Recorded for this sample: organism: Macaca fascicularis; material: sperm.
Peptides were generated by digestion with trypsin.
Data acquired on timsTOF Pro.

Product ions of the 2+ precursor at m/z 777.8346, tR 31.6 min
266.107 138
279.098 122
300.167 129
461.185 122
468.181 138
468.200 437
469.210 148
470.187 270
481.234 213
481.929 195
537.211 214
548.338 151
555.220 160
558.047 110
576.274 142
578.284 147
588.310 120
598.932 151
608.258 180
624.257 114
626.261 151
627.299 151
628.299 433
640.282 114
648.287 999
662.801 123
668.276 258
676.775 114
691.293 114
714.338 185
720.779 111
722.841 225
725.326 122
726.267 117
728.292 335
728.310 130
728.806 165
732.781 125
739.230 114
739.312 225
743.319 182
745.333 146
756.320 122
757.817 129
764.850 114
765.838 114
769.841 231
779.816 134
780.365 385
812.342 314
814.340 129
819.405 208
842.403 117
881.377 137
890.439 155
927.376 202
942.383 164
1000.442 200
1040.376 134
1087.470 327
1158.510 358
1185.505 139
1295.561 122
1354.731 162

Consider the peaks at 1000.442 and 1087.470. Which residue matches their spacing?
gap=87.028; residue=serine (S); residue mass=87.032

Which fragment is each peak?
b4: 468.200
y4: 481.234
b5-18: 537.211
b5: 555.220
b6-18: 608.258
b6: 626.261
y5: 628.299
y11^2+: 648.287
y6-18: 725.326
y12^2+: 728.310
y12^2+ 13C: 728.806
y6: 743.319
b7: 812.342
b8: 927.376
y8: 1000.442
y9: 1087.470
y10: 1158.510
y11: 1295.561

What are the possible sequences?
VC(+57.02)HASAWDFYNGK
Estimated probability: 0.99